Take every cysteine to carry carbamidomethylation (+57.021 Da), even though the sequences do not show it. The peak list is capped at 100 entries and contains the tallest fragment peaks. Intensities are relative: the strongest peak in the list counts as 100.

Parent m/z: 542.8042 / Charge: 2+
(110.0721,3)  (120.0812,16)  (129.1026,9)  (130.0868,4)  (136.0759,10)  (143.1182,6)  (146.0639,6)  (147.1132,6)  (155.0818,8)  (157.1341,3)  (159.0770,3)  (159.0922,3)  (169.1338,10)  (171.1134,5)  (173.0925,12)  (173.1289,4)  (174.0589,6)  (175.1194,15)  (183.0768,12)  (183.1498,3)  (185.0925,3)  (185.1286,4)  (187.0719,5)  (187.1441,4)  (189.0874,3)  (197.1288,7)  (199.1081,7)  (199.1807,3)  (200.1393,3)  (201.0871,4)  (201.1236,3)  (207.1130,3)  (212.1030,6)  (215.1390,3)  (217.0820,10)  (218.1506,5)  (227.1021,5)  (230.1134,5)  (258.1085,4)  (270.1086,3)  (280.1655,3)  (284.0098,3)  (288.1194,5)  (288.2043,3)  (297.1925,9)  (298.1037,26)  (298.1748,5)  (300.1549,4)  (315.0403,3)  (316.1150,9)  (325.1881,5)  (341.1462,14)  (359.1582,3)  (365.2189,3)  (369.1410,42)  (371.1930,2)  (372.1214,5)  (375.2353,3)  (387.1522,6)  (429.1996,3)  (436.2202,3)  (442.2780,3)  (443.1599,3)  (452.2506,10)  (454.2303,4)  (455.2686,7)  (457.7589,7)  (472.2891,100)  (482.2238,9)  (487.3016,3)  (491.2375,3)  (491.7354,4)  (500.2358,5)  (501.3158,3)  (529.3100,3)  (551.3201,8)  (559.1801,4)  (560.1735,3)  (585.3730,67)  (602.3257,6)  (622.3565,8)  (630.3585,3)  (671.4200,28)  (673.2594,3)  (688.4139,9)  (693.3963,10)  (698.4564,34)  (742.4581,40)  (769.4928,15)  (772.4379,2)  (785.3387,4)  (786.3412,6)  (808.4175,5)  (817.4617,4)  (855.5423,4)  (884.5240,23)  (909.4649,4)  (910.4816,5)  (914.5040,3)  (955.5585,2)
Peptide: EADALLPSLR
Reliability: near certain
Other contenders: nothing close
Mods: none
Elemental formula: C47H81N13O16
Monoisotopic mass: 1083.5924 Da
Cleavages seen: 9 of 9
Neutral mass: 1083.594 Da
Fragment matches: {"AL-CO internal": 157.1341, "AD-CO internal": 159.0770, "a2": 173.0925, "SL-CO internal": 173.1289, "y1": 175.1194, "b2-H2O": 183.0768, "PS internal": 185.0925, "AL internal": 185.1286, "AD internal": 187.0719, "b2": 201.0871, "SL internal": 201.1236, "ADA internal": 258.1085, "LPS-H2O internal": 280.1655, "a3": 288.1194, "y2": 288.2043, "b3-H2O": 298.1037, "LPS internal": 298.1748, "DAL internal": 300.1549, "b3": 316.1150, "a4": 359.1582, "b4-H2O": 369.1410, "ADAL internal": 371.1930, "y3": 375.2353, "b4": 387.1522, "y4": 472.2891, "b5-H2O": 482.2238, "b5": 500.2358, "y5": 585.3730, "y6": 698.4564, "y7": 769.4928, "y8": 884.5240, "b9": 910.4816, "y9": 955.5585}

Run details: The sample was obtained from Homo sapiens. Fragmentation used: HCD.